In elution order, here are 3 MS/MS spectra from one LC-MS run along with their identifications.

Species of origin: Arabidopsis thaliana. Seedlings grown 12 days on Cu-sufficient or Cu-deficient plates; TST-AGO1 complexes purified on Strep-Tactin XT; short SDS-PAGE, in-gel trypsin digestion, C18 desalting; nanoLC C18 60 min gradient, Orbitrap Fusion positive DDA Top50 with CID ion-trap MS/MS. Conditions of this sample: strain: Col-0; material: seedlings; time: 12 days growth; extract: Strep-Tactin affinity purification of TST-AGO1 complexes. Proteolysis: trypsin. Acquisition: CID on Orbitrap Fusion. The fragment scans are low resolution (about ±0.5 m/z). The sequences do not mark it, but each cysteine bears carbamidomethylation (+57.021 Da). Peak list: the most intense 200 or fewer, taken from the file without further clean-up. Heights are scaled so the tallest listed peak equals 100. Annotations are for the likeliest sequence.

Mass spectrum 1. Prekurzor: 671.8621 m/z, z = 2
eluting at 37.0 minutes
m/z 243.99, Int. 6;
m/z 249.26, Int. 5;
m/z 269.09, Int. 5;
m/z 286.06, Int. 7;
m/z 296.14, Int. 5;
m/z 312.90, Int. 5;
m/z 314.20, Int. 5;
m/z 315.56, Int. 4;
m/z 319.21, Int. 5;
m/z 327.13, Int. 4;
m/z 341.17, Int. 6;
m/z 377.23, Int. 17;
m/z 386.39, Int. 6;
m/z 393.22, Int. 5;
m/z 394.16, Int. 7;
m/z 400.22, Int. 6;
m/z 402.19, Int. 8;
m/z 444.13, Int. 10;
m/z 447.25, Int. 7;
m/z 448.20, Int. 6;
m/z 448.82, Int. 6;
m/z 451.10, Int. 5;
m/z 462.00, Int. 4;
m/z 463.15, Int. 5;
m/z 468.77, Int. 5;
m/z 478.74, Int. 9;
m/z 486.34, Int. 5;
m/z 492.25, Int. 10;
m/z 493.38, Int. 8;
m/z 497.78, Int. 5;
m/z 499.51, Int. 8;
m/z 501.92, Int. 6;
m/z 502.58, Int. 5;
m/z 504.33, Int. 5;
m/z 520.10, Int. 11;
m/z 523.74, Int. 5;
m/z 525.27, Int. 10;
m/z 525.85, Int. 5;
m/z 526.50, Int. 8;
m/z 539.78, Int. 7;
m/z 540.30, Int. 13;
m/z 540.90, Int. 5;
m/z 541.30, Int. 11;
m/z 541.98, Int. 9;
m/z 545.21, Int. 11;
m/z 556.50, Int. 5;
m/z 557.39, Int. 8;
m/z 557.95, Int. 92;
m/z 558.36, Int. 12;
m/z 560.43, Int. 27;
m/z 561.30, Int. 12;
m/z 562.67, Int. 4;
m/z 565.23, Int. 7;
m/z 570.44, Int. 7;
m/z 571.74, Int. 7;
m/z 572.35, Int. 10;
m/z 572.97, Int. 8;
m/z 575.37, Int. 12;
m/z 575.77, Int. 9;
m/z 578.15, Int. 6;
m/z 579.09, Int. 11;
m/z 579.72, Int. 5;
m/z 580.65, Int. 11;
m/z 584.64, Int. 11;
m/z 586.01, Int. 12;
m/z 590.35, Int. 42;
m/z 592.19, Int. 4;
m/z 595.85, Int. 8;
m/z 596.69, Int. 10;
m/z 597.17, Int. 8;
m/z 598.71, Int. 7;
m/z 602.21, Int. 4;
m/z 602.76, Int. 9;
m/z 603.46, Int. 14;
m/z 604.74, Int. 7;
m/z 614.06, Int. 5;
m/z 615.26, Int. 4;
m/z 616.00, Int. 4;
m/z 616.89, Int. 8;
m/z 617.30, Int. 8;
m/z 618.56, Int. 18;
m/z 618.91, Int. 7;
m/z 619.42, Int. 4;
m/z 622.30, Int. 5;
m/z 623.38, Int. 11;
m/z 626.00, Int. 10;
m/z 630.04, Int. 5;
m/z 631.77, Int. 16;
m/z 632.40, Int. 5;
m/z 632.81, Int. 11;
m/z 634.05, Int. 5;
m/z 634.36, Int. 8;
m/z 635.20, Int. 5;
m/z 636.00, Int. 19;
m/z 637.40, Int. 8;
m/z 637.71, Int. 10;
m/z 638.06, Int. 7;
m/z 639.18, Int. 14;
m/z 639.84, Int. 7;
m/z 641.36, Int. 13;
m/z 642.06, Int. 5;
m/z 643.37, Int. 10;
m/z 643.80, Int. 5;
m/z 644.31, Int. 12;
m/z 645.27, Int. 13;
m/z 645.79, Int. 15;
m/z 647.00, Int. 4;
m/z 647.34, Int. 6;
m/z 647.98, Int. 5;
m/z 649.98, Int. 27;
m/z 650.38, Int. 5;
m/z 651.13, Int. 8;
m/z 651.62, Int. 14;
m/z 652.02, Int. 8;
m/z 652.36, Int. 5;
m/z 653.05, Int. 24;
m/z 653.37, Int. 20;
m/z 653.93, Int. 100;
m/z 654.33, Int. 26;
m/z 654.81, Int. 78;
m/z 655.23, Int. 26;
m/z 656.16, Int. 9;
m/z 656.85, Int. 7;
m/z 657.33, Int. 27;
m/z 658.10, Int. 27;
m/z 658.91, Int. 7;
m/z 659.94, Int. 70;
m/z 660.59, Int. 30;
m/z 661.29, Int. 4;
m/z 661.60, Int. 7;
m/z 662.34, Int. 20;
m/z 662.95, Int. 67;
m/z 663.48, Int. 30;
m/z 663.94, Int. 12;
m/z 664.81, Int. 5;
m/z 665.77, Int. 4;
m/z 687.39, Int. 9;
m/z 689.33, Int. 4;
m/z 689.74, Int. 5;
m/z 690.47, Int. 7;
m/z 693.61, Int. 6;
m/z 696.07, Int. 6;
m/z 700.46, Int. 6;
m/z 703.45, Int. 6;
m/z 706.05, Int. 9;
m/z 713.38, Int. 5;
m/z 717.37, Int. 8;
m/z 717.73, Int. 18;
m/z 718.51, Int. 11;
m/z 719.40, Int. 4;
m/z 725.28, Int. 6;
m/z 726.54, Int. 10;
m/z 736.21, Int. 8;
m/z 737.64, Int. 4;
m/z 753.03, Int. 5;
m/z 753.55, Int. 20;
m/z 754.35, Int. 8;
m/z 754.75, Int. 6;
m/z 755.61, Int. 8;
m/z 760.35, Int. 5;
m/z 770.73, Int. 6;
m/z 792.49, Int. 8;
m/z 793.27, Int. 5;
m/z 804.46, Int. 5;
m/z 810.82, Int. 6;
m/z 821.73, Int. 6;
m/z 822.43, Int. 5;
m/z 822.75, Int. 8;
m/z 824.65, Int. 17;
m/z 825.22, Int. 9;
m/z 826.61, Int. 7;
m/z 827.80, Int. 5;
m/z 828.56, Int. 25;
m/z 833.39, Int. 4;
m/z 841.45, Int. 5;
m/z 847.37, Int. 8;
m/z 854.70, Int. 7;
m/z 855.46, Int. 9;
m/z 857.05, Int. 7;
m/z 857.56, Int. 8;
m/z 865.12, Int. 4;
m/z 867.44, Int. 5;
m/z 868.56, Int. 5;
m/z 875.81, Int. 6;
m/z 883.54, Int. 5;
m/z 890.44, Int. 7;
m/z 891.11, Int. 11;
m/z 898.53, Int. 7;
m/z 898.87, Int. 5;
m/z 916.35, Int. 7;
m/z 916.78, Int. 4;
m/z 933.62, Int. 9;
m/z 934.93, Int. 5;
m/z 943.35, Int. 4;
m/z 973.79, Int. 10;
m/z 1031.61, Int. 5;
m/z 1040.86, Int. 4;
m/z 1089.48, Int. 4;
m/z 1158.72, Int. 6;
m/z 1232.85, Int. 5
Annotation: 394.16 = y3 +SCK, 590.35 = y5 +PV, 1158.72 = y10, 540.30 = b5, 654.33 = b6 +N, 753.55 = b7 +V, 377.23 = y3-NH3, 572.35 = y5-H2O, 898.53 = y8-H2O, 296.14 = b3-NH3, 637.40 = b6-NH3, 662.95 = parent-H2O(2+), 754.35 = b7 isotope
Proposed peptides:
#1 LAQNLNVPVSCK (very likely)
Molecular formula: C57H99N17O18S | Calculated monoisotopic mass: 1341.7075 Da | Matched intensity: 11% | Observed mass: 1341.710 Da | Residues the ladder does not order: L1-A2, Q3-L5, P8-V9, S10-K12

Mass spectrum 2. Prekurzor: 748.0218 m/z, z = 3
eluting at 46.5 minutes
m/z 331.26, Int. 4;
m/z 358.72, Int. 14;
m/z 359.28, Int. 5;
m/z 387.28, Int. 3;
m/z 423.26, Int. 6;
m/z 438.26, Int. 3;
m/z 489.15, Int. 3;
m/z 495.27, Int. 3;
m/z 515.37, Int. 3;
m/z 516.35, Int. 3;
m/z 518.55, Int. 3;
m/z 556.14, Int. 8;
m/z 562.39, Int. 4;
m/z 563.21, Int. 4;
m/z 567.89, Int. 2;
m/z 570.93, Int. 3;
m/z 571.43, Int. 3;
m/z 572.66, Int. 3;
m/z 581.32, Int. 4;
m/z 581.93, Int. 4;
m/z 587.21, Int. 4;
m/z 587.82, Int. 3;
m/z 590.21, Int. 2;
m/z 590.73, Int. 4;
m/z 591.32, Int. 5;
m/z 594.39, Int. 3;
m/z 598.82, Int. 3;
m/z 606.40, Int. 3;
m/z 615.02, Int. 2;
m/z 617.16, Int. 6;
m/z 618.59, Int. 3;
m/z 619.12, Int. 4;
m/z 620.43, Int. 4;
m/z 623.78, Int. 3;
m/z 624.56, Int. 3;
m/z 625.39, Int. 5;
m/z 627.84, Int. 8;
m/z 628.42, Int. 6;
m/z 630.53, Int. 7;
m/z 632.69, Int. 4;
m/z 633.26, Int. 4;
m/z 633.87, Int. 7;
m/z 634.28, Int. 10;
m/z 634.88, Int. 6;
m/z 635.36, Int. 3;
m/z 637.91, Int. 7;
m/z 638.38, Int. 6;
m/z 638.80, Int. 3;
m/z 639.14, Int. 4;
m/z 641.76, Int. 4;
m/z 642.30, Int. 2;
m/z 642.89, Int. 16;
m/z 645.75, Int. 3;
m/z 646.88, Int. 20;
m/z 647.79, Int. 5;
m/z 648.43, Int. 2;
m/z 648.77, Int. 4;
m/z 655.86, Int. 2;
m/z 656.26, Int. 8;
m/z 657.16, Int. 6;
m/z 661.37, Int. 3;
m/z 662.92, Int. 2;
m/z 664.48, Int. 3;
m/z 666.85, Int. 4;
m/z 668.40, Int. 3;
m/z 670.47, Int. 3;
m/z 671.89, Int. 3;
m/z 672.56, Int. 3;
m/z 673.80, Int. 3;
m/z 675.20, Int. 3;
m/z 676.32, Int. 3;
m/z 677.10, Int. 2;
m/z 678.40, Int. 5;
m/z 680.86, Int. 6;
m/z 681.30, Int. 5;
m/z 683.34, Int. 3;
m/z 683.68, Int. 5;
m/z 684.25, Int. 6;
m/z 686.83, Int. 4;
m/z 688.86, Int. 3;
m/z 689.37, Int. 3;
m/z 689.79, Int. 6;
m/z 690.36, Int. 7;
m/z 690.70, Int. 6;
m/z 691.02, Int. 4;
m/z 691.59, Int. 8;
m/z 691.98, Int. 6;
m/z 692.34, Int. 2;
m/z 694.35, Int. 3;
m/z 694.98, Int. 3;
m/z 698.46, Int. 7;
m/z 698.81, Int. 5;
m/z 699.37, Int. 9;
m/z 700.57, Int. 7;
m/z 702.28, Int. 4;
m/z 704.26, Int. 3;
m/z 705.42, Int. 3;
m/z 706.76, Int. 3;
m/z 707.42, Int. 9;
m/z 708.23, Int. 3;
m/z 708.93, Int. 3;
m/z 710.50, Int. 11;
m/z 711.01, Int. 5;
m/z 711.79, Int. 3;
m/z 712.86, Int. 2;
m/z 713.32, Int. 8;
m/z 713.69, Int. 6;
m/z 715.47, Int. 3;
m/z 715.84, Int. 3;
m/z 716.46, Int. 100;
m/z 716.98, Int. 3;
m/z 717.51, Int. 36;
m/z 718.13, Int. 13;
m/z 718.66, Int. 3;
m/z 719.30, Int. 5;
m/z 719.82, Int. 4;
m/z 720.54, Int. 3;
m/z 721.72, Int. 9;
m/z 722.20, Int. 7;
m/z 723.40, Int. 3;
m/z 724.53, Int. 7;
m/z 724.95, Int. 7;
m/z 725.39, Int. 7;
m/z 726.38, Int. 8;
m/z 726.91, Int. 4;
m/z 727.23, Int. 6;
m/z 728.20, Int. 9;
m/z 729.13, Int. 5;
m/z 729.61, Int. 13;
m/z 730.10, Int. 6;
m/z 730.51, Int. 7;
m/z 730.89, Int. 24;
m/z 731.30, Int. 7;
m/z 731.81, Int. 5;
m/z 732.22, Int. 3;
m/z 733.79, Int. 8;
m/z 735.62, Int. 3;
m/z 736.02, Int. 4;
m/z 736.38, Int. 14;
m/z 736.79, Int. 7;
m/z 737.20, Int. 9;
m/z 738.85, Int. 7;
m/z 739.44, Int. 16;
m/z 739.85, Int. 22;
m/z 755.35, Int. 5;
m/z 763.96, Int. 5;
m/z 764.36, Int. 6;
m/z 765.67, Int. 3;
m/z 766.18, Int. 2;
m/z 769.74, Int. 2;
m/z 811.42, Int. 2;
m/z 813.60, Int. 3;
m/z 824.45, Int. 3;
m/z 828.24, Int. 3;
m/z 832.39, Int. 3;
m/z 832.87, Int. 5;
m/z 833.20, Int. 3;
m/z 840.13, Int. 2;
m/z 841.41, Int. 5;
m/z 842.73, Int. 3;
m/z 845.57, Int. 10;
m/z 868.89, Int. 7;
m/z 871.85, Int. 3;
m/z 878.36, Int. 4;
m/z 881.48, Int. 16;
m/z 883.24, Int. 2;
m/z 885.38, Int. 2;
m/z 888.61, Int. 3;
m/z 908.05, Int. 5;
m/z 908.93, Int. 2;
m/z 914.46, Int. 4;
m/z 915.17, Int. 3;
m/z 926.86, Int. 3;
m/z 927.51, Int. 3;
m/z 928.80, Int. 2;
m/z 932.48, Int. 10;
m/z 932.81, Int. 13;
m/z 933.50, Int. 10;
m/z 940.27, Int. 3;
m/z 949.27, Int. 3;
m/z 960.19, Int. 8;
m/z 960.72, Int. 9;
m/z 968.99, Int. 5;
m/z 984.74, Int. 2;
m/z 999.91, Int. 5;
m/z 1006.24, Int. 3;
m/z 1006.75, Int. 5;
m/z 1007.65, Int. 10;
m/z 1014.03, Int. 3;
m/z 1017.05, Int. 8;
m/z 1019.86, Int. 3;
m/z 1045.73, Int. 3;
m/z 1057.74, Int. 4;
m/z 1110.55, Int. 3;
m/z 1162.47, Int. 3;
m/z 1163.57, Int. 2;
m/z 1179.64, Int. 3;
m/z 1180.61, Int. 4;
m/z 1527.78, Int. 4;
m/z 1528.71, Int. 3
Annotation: 562.39 = y5, 716.46 = y7 +PG, 358.72 = y7(2+), 845.57 = y8 +E, 932.48 = y9 +S, 1045.73 = y10 +I, 710.50 = y14(2+), 1110.55 = b10, 656.26 = b12(2+) +SI, 646.88 = b12-H2O(2+), 699.37 = b13(2+) or y7-NH3
Proposed peptides:
#1 GMFDDTRSSISISEPGSQTAR (very likely)
Molecular formula: C91H148N28O36S | Calculated monoisotopic mass: 2241.0332 Da | Matched intensity: 17% | Observed mass: 2241.044 Da | Residues the ladder does not order: G1-R7, S8-I10, P15-G16, S17-R21

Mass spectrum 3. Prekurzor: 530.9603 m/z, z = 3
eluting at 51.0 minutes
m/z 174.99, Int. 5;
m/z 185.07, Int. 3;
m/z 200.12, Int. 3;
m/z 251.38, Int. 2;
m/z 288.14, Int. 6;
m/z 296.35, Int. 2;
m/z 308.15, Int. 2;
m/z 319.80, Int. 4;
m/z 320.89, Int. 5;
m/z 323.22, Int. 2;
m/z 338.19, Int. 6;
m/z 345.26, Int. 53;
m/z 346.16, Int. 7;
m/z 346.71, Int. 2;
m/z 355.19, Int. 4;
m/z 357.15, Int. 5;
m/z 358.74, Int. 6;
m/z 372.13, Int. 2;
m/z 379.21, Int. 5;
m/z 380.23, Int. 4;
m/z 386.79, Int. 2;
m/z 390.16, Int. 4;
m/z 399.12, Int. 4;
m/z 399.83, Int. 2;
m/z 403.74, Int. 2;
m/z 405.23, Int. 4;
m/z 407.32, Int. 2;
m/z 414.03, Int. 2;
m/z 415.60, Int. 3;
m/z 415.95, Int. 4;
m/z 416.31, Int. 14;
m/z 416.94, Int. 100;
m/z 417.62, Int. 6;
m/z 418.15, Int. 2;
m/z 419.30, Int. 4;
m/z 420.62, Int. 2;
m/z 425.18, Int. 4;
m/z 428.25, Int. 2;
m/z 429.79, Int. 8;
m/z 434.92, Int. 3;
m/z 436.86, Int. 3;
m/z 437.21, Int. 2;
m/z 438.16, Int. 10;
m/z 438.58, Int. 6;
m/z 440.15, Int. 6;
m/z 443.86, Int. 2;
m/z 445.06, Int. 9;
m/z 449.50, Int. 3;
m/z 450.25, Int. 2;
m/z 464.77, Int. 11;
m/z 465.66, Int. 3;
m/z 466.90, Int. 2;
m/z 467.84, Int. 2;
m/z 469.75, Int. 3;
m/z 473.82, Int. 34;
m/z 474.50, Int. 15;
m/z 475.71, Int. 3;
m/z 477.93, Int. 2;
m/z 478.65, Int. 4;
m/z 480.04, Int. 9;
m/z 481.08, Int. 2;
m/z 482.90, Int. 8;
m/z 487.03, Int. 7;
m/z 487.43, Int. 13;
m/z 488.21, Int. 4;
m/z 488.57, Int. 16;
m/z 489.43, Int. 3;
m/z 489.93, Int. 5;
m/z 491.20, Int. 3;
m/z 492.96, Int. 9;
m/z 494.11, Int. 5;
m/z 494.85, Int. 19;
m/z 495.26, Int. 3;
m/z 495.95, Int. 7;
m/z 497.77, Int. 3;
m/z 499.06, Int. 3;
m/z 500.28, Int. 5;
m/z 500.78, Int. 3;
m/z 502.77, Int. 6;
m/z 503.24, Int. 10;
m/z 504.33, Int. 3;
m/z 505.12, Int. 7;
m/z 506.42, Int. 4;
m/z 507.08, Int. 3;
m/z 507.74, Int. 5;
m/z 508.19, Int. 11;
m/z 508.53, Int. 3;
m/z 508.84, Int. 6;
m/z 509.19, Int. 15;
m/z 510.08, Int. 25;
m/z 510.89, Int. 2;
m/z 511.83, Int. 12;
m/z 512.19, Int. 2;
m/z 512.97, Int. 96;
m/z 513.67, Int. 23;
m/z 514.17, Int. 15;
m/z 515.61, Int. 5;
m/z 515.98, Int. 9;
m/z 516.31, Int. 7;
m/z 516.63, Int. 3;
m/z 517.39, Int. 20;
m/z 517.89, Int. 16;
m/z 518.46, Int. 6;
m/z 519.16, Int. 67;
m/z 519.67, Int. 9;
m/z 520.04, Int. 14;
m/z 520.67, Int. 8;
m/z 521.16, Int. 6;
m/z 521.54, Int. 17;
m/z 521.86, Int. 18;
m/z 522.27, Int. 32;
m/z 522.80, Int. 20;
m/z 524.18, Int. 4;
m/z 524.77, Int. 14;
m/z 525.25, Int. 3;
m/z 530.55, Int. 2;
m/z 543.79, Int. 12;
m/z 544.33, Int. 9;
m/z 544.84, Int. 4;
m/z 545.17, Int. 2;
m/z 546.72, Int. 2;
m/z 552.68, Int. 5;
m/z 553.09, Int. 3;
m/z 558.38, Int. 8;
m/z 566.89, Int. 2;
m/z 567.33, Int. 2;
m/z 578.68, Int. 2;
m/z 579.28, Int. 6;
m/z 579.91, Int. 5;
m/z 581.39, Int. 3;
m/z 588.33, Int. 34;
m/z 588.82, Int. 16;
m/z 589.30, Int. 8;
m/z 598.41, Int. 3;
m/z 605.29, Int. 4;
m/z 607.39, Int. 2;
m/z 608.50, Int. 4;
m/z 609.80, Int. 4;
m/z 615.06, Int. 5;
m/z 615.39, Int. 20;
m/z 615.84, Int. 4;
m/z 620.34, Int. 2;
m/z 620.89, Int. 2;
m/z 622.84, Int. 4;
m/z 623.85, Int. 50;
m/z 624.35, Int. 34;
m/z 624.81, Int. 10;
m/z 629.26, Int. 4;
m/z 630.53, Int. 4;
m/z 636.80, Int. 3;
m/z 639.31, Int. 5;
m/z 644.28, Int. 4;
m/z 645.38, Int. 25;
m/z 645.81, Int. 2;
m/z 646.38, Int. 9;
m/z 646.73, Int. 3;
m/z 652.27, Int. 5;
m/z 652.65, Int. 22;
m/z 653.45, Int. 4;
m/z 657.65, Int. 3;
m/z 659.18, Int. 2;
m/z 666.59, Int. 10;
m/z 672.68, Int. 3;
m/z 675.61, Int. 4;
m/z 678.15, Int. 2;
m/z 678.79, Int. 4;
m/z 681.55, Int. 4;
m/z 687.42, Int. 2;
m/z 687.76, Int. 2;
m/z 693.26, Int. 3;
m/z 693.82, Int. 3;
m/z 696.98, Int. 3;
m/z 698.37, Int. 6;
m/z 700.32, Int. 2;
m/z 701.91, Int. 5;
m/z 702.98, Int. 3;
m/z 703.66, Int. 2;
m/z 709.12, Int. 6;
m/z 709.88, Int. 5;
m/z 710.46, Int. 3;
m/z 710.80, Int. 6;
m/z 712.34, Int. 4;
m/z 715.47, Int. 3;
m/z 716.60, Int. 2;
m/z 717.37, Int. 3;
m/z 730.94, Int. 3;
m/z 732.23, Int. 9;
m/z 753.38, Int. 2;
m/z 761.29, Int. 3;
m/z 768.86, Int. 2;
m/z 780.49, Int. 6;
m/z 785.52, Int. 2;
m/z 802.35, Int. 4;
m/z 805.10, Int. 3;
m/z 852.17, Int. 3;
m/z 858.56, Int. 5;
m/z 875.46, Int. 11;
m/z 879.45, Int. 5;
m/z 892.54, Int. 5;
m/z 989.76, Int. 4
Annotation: 345.26 = y3 +GIR, 416.31 = y4 +A, 487.43 = y5 +A, 558.38 = y6 +A, 645.38 = y7 +S, 879.45 = y9 +YA, 732.23 = y15(2+), 355.19 = b3 +QIL, 598.41 = b6 +SGV, 875.46 = b8 +NY, 438.16 = b8(2+), 473.82 = b9(2+) +A, 517.39 = b10(2+) +S, 588.33 = b12(2+) +AA, 623.85 = b13(2+) +A, 652.65 = b14(2+) +G, 464.77 = b9-H2O(2+), 543.79 = b11-H2O(2+)
Proposed peptides:
#1 QILSGVNYASAAAGIR (very likely)
Molecular formula: C69H115N21O22 | Calculated monoisotopic mass: 1589.8526 Da | Matched intensity: 21% | Observed mass: 1589.859 Da | Residues the ladder does not order: S4-V6, I15-R16